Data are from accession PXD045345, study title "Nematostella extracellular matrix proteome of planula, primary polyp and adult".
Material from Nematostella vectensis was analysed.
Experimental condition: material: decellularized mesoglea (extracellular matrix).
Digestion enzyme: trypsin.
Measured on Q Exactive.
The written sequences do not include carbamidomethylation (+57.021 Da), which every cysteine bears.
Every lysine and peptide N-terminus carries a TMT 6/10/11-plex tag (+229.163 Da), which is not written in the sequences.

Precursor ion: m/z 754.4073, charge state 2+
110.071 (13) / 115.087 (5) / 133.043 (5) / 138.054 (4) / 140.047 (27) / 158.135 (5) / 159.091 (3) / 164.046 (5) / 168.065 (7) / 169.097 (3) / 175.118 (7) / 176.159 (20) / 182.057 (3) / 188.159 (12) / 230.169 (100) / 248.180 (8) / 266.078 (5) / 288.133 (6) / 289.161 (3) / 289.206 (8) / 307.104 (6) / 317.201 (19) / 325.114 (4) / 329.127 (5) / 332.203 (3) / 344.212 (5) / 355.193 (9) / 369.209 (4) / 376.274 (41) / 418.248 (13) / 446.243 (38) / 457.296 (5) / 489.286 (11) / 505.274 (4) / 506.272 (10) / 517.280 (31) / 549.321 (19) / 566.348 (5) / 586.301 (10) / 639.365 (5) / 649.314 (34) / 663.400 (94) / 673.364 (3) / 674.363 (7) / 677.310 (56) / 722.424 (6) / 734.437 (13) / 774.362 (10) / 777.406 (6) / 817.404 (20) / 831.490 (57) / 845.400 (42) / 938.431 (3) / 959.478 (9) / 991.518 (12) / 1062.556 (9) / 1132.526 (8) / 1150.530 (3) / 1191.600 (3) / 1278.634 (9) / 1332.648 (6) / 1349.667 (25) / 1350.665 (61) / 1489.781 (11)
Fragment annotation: 376.27 y1 | 566.35 y2 | 663.40 y3 | 734.44 y4 | 831.49 y5 | 991.52 y6 | 1062.56 y7 | 1191.60 y8 | 317.20 b1 | 446.24 b2 | 517.28 b3 | 677.31 b4 | 774.36 b5 | 845.40 b6 | 1132.53 b8 | 549.32 y2-NH3 | 289.21 a1 | 418.25 a2 | 489.29 a3 | 649.31 a4 | 817.40 a6 | 169.10 internal PA | 288.13 internal PW[+3.9949] | 329.13 internal ACP | 133.04 immonium C(cam) | 159.09 immonium W | 230.17 whole tag
Top hit: SEACPAPW[+3.9949]K
ID confidence: strong, 90%
Runners-up: n/a
Modifications: oxidation to kynurenine on W8
Formula: C61[13C]8H108N14[15N]2O19S
Calculated monoisotopic mass: 1506.7906 Da
Mass error: +6.2 ppm
Matched intensity: 66%
Protein: WAP domain-containing protein (NEMVEDRAFT_v1g113727, A7SCV5)
Protein positions: 221-229
Species: Nematostella vectensis
Neutral mass: 1506.800 Da
Residues the ladder does not order: none